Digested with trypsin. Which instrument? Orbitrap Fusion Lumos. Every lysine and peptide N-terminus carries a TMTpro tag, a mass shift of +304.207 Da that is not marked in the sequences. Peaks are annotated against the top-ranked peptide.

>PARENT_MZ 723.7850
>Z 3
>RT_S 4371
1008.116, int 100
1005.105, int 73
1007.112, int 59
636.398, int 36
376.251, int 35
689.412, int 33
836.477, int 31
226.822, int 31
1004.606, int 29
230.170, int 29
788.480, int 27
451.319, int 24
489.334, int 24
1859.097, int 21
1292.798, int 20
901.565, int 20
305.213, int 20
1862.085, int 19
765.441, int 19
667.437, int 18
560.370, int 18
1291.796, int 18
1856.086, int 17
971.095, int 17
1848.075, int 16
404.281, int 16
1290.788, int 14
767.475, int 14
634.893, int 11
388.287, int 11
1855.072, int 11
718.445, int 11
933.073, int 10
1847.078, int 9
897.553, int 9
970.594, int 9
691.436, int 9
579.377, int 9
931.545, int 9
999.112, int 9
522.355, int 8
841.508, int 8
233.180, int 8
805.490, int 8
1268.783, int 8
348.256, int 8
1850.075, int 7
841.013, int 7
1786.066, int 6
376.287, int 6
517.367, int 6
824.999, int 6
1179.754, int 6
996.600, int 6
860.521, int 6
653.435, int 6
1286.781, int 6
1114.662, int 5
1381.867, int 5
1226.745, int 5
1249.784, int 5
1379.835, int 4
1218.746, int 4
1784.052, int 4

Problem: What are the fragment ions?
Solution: 451.32 -> y1 | 522.36 -> y2 | 579.38 -> y3 | 636.40 -> y4 | 765.44 -> y5 | 836.48 -> y6 | 1268.78 -> y7 | 634.89 -> y7^2+ | 1381.87 -> y8 | 691.44 -> y8^2+ | 805.49 -> y10^2+ | 841.01 -> y11^2+ | 897.55 -> y12^2+ | 376.25 -> b1 | 489.33 -> b2 | 560.37 -> b3 | 689.41 -> b4 | 788.48 -> b5 | 901.57 -> b6 | 667.44 -> b7^2+ | 767.48 -> b9^2+ | 348.26 -> a1 | 305.21 -> cleaved tag | 841.51 -> y11^2+ isotope

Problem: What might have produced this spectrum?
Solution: ALAEVIKAEGGAK [99%]

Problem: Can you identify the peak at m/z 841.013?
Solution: At m/z 841.013 the ion is y11^2+, which denotes the last 11 residues (AEVIKAEGGAK), charge 2+.

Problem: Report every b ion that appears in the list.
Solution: b1, b2, b3, b4, b5, b6, b7 and b9.

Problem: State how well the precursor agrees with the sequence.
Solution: The deviation from the calculated m/z of 723.7856 is -0.9 ppm.